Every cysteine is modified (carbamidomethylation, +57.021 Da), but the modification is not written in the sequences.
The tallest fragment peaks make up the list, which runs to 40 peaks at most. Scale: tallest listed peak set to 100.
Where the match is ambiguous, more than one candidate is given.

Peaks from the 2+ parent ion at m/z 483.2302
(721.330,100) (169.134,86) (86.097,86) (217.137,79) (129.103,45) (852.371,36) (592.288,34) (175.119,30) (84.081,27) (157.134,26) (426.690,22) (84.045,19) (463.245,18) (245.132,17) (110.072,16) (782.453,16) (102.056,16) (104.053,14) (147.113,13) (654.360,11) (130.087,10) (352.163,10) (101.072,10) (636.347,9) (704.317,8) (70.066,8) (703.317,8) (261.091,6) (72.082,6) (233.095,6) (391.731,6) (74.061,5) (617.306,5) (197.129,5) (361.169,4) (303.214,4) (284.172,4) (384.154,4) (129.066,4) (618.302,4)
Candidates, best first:
- LMEECKR (99%)
Formula: C38H68N12O13S2; Calculated monoisotopic mass: 964.4470 Da; Error: -1.2 ppm; Backbone bonds with an ion: 6 of 6; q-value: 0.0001; From protein: Vesicle-associated membrane protein-associated protein A (Vapa, Q9WV55); Taxon: Mus musculus; Neutral mass: 964.446 Da; Order not fixed by the main ion series: none
Fragment annotation:
(721.330,100)(y5) (169.134,86)(n/a) (86.097,86)(Imm-L/I) (217.137,79)(a2) (129.103,45)(n/a) (852.371,36)(y6) (592.288,34)(y4) (175.119,30)(y1) (84.081,27)(Imm-K-NH3) (157.134,26)(n/a) (426.690,22)(y6(2+)) (84.045,19)(Imm-E-H2O) (463.245,18)(y3) (245.132,17)(b2) (110.072,16)(n/a) (782.453,16)(n/a) (102.056,16)(Imm-E) (104.053,14)(Imm-M) (147.113,13)(n/a) (654.360,11)(n/a) (130.087,10)(n/a) (352.163,10)(y5-H2O(2+)) (101.072,10)(n/a) (636.347,9)(n/a) (704.317,8)(n/a) (70.066,8)(n/a) (703.317,8)(y5-H2O) (261.091,6)(int ME) (72.082,6)(n/a) (233.095,6)(int ME-CO) (391.731,6)(n/a) (74.061,5)(n/a) (617.306,5)(n/a) (197.129,5)(n/a) (361.169,4)(y5(2+)) (303.214,4)(y2) (284.172,4)(n/a) (384.154,4)(n/a) (129.066,4)(n/a) (618.302,4)(n/a)

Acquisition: The sample was prepared from Mus musculus. Recorded for this sample: material: whole brain lysate immunoprecipitate; treatment: anti-Gαo IP, GTPγS; dose: 100 µM nucleotide; extract: gel plug in-gel tryptic digest. Digestion of the proteins employed trypsin. Spectrometer: Q Exactive Plus.